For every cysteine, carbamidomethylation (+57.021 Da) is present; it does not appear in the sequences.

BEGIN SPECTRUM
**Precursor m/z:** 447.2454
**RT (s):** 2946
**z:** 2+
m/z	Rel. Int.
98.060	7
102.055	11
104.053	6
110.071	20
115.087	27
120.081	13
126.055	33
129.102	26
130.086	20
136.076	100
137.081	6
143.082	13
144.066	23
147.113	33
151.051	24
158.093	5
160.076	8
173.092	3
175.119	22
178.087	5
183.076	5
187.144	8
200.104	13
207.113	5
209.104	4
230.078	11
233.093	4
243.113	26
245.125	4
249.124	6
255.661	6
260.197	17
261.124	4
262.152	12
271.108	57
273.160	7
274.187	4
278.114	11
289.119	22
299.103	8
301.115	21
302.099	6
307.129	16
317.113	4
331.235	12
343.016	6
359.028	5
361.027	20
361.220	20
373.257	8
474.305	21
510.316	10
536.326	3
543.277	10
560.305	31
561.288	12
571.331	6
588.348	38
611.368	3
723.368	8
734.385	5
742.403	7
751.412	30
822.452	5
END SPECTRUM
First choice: AAYNLVSR (very strong)
Modifications: none | Molecular formula: C39H64N12O12 | Explained intensity: 32% | Bonds covered: 7 of 7 | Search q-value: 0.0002 | Neutral mass: 892.476 Da
Ion assignments: y1 +R (175.119) | y2 +S (262.152) | y3 +V (361.220) | y4 +L (474.305) | y5 +N (588.348) | y6 +Y (751.412) | y7 +A (822.452) | b2 +AA (143.082) | y1-NH3 (158.093) | y2-NH3 (245.125) | y6-NH3 (734.385) | a2 (115.087) | Y immonium (136.076) | Y immonium isotope (137.081)

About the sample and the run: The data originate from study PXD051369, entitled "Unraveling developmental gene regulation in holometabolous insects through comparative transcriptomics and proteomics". The analysed material came from Bombyx mori. Cryo-milled whole animals lysed in LDS/DTT, short NuPAGE gel run, in-gel trypsin digestion, C18 StageTips; 50 cm C18 nanoLC, Orbitrap Exploris 480, positive mode, top-20 DDA; MaxQuant LFQ. Experimental condition: material: whole animal; time: egg, freshly laid (white); stage: egg. Proteolytic enzyme: trypsin. Fragmentation by HCD; spectra measured on Orbitrap Exploris 480.